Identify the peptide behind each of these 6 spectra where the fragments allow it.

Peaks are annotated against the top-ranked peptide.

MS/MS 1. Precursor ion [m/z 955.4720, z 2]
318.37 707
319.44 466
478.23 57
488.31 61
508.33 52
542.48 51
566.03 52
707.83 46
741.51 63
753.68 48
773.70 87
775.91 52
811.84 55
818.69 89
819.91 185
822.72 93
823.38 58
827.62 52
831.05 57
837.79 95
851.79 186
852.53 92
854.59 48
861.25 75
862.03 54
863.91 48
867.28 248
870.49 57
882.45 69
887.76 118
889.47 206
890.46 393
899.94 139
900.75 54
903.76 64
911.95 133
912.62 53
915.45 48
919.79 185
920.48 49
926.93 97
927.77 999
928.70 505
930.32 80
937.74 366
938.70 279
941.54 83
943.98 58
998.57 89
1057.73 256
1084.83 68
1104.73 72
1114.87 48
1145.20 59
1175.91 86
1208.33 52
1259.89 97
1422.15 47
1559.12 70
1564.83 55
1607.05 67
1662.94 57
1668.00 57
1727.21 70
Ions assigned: no assignments
What it could be: none found

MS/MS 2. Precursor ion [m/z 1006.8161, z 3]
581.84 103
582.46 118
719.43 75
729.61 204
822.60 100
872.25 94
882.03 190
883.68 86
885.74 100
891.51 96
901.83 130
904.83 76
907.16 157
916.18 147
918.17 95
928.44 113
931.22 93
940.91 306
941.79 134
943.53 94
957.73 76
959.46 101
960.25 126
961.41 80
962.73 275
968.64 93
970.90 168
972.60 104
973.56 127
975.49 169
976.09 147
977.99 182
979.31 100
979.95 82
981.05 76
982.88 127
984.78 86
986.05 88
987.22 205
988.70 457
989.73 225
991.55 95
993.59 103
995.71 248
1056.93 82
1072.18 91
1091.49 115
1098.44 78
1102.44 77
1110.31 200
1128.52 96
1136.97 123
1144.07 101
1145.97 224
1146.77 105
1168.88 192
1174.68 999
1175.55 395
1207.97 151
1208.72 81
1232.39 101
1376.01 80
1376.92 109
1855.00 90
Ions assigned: no assignments
What it could be: not identified

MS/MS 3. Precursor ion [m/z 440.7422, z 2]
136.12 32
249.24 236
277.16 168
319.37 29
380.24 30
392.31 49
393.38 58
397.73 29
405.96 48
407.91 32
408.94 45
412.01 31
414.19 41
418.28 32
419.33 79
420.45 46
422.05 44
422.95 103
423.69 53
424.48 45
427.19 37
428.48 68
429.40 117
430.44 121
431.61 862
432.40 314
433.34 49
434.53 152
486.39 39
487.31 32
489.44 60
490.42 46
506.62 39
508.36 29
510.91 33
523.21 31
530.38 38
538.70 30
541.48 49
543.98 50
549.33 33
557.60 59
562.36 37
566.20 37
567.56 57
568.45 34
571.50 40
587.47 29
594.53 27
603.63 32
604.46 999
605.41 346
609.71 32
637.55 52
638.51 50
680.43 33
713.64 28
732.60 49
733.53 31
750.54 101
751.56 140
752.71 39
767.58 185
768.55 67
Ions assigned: 319.37 (y3), 489.44 (y5), 604.46 (y6), 767.58 (y7), 277.16 (b2), 392.31 (b3), 562.36 (b5), 750.54 (y7-NH3), 249.24 (a2), 431.61 (p-H2O^2+), 136.12 (imm(Y)), 605.41 (y6 iso1), 768.55 (y7 iso1)
What it could be: {"LYDGLTAK": "70%"}

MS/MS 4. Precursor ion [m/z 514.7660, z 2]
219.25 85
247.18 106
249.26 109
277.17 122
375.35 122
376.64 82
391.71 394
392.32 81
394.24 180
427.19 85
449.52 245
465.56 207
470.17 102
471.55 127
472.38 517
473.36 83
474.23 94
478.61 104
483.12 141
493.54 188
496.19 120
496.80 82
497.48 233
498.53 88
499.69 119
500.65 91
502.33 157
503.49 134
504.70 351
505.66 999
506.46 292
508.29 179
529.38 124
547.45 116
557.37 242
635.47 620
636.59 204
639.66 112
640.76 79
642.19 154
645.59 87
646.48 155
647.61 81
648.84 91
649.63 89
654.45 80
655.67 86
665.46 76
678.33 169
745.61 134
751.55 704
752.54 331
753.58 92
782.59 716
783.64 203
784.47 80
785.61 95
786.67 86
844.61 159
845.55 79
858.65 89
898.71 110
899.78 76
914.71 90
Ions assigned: no assignments
What it could be: unknown

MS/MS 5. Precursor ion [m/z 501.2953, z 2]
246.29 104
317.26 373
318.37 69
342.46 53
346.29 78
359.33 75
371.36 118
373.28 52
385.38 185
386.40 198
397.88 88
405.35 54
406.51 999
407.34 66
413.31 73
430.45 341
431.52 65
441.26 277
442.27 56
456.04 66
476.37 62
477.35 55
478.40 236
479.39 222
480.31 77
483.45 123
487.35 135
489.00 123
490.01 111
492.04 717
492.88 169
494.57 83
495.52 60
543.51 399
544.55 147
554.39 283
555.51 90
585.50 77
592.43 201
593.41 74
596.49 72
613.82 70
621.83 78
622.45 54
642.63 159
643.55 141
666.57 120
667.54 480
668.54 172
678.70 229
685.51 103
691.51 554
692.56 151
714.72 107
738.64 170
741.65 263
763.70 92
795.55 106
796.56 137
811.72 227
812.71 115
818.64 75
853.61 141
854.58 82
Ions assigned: 246.29 (y2), 317.26 (y3), 430.45 (y4), 543.51 (y5), 642.63 (y6), 741.65 (y7), 371.36 (y7^2+), 685.51 (b6), 413.31 (y4-NH3), 441.26 (b4-H2O), 554.39 (b5-H2O), 667.54 (b6-H2O), 738.64 (b7-H2O), 492.04 (p-H2O^2+), 431.52 (y4 iso1), 442.27 (b4-H2O iso1), 544.55 (y5 iso1), 555.51 (b5-H2O iso1), 668.54 (b6-H2O iso1)
What it could be: {"EMVVLLAAR": "95%"}
Calculated monoisotopic mass: 1000.5739 Da | Mass error: +2.1 ppm | Bond coverage: 6 of 8 | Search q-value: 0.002

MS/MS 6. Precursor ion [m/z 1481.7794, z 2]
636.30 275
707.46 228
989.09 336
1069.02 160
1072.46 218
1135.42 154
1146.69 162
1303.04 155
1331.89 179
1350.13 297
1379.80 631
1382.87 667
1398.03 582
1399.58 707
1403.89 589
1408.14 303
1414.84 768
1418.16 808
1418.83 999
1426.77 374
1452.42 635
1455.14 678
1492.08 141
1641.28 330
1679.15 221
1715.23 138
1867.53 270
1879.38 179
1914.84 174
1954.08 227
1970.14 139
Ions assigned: no assignments
What it could be: unknown

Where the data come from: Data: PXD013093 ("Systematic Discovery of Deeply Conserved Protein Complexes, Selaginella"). Sampled organism(s): Selaginella moellendorffii. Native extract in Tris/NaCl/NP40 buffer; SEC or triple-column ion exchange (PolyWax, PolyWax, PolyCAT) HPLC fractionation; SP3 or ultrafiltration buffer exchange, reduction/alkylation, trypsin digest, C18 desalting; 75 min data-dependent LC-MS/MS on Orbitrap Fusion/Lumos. Enzyme: trypsin. Source instrument: Orbitrap Fusion Lumos. Fragments were measured at unit resolution, so match them within 0.5 m/z.